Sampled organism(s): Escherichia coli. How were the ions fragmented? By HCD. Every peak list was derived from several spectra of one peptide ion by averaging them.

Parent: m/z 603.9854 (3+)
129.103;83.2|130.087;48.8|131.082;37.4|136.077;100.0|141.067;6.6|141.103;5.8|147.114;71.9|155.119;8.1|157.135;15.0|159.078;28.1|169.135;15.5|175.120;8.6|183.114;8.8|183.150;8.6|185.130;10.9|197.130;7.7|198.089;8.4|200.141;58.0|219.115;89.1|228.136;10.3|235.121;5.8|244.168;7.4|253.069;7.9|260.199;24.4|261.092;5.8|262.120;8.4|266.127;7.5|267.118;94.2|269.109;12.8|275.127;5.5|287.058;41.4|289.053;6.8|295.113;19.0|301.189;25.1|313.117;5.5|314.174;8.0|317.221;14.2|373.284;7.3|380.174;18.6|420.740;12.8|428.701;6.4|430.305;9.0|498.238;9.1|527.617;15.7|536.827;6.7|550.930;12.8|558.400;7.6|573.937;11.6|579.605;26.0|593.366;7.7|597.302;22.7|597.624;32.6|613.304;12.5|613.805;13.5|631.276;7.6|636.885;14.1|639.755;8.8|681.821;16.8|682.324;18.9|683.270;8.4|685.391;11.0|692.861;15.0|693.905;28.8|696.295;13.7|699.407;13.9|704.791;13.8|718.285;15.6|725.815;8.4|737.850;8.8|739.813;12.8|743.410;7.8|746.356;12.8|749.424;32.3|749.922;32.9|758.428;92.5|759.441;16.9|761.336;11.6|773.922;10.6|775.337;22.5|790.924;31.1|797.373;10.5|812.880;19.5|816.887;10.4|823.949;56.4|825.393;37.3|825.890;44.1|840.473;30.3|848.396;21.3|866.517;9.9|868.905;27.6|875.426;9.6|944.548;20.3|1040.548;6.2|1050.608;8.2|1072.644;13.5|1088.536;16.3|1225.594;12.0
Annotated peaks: {"147.114": "y1", "260.199": "y2", "317.221": "y3", "430.305": "y4", "558.400": "y5", "944.548": "y8", "1072.644": "y9", "536.827": "y9++", "593.366": "y10++", "636.885": "y11++", "693.905": "y12++", "758.428": "y13++", "823.949": "y14++", "295.113": "b2", "129.103": "y1-H2O", "130.087": "y1-NH3", "685.391": "y12-NH3++", "749.424": "y13-H2O++", "749.922": "y13-NH3++", "848.396": "b7-H2O", "681.821": "b11-H2O++", "682.324": "b11-NH3++", "267.118": "a2", "136.077": "imm Y"}
Putative IDs: {"YMENSLKEQEKLGIK": 0.99}
PTMs: none | Formula: C79H132N20O26S | Calculated mass: 1808.9342 Da | Intensity explained: 42% | Backbone bonds with an ion: 12 of 14 | Protein's organism: Escherichia coli | Stretches of unproven order: E8-E10